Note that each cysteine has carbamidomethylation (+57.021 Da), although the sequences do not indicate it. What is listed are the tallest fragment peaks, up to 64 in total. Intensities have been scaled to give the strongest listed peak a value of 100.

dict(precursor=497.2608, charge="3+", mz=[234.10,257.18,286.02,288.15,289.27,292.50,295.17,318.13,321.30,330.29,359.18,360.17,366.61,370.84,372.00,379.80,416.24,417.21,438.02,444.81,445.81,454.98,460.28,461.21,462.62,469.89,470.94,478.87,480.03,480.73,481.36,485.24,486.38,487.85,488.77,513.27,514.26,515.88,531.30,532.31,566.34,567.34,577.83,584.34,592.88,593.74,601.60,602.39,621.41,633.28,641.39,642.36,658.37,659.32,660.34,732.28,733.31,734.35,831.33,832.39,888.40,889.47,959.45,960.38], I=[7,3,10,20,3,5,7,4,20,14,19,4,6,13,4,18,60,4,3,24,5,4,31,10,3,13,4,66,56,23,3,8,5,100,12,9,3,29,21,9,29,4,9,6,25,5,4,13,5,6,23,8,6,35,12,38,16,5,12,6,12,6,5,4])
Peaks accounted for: y(2) +IR at 288.15 | y(3) +A at 359.18 | y(4) +T at 460.28 | y(5) +A at 531.30 | y(6) +A at 602.39 | y(7) +G at 659.32 | y(7)^2 at 330.29 | y(8)^2 +V at 379.80 | b(3) +M[Oxidation]GL at 318.13 | b(6) +AED at 633.28 | b(7) +V at 732.28 | b(7)^2 at 366.61 | b(8) +V at 831.33 | b(8)^2 at 416.24 | b(9) +G at 888.40 | b(9)^2 at 444.81 | b(10) +A at 959.45 | b(10)^2 at 480.73 | b(11)^2 +A at 515.88 | b(12)^2 +T at 566.34 | b(14)^2 +AI at 658.37 | y(5)-H2O at 513.27 | y(6)-H2O at 584.34 | y(7)-H2O at 641.39 | y(7)-H2O^2 at 321.30 | y(8)-H2O^2 at 370.84 | y(12)-H2O^2 at 577.83 | b(13)-H2O^2 at 592.88 | y(3) iso1 at 360.17 | y(4) iso1 at 461.21 | y(5) iso1 at 532.31 | y(7) iso1 at 660.34 | b(7) iso1 at 733.31 | b(8) iso1 at 832.39 | b(9) iso1 at 889.47 | b(10) iso1 at 960.38
Call: M[Oxidation]GLAEDVVGAATAIR
Match confidence: very strong
Calculated monoisotopic mass: 1488.7606 Da
Mass error: -0.0 ppm
Backbone bonds with an ion: 10 of 14
Protein: Uncharacterized protein (CHLRE_02g091450v5, A0A2K3E198)
Protein's organism: Chlamydomonas reinhardtii
Neutral mass: 1488.761 Da
Residues the ladder does not order: M1-L3, A4-D6

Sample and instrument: Organism(s): Chlamydomonas reinhardtii. Native lysis (liquid N2 grinding, freeze-thaw, NP40 buffer, sonication) or CelLytic PN nuclear extraction; SEC (BioSep-SEC-s4000) or mixed-bed ion exchange (PolyWAX-PolyWAX-PolyCAT); trypsin digestion (SP3 or in solution); C18 desalting; 75 min topspeed CID LC-MS/MS on Orbitrap Fusion or Fusion Lumos. Recorded for this sample: run type: fraction series; strain: UTEX 2337 (cell wall-less); material: whole cells; extract: nuclear extract (CelLytic PN kit); method: size exclusion fractionation (BioSep-SEC-s4000), Orbitrap Fusion; fraction: 14. Peptides were produced with trypsin as the protease. Fragment masses are of low resolution, good to about 0.5 m/z.